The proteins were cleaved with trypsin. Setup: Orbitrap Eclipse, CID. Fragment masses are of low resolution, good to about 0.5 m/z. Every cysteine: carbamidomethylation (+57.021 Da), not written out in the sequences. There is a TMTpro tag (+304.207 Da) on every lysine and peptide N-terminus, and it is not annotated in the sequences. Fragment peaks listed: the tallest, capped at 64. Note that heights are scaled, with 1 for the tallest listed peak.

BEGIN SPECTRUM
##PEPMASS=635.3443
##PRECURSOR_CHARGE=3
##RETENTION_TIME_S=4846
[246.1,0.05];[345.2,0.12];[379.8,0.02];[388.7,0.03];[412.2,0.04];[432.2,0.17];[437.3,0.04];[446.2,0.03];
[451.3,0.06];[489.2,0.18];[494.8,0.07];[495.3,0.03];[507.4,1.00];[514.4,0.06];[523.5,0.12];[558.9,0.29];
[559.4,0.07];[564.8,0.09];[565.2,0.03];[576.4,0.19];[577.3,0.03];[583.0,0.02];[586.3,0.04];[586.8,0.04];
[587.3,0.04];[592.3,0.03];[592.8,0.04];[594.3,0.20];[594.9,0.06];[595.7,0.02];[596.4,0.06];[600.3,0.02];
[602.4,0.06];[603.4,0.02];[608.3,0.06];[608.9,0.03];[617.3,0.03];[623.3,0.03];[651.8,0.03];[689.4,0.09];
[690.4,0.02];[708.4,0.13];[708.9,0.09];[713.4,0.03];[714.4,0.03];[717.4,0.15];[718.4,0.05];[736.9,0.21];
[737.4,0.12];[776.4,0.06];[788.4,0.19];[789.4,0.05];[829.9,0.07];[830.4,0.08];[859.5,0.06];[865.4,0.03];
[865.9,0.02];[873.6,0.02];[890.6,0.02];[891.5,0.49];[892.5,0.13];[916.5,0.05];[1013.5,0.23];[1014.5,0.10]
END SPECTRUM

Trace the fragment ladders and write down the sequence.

Neutral mass 1903.011 Da (precursor m/z 635.3443, 3+).

With water plus a proton (19.018) as the starting point, the y ladder from the C-terminus reads:
y2 246.1: +227.1 = a gap, perhaps A + R, or L/I + N, or Q + V
y3 432.2: +186.1 = W
y4 489.2: +57.0 = G
y5 602.4: +113.2 = L/I
y6 717.4: +115.0 = D
y7 788.4: +71.0 = A
y8 859.5: +71.1 = A
y9 916.5: +57.0 = G
y10 1013.5: +97.0 = P
What is left from the last y ion to MH+: 890.5 = residues not identified by this step

b series, N-terminal residue first, counted from a proton (1.007):
b 576.4: +575.4 = a gap, perhaps D + R, after taking off the terminal +304.21
b 689.4: +113.0 = L/I
b 776.4: +87.0 = S
b 891.5: +115.1 = D

Putting the steps together: <575.4>LSDPGAADLGW<227.1>. This is not a full sequence. Leu and Ile weigh the same, so both are written L.

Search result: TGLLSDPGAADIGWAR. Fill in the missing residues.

575.4 Da is (+304.21)-TGL, whose residues add up to 575.360.
227.1 Da is AR, whose residues add up to 227.138.
Its calculated mass is 1903.012 Da, and the precursor gives 1903.011.

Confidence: very high
Interpreted peaks:
| m/z | ion |
|---|---|
| 246.1 | y2 |
| 432.2 | y3 |
| 489.2 | y4 |
| 602.4 | y5 |
| 717.4 | y6 |
| 788.4 | y7 |
| 859.5 | y8 |
| 916.5 | y9 |
| 1013.5 | y10 |
| 507.4 | y10^2 |
| 564.8 | y11^2 |
| 608.3 | y12^2 |
| 576.4 | b3 |
| 689.4 | b4 |
| 345.2 | b4^2 |
| 776.4 | b5 |
| 891.5 | b6 |
| 523.5 | b8^2 |
| 558.9 | b9^2 |
| 594.3 | b10^2 |
| 708.4 | b12^2 |
| 736.9 | b13^2 |
| 865.4 | b15^2 |
| 577.3 | b3+i |
| 603.4 | y5+i |
| 690.4 | b4+i |
| 718.4 | y6+i |
| 789.4 | y7+i |
| 892.5 | b6+i |
| 1014.5 | y10+i |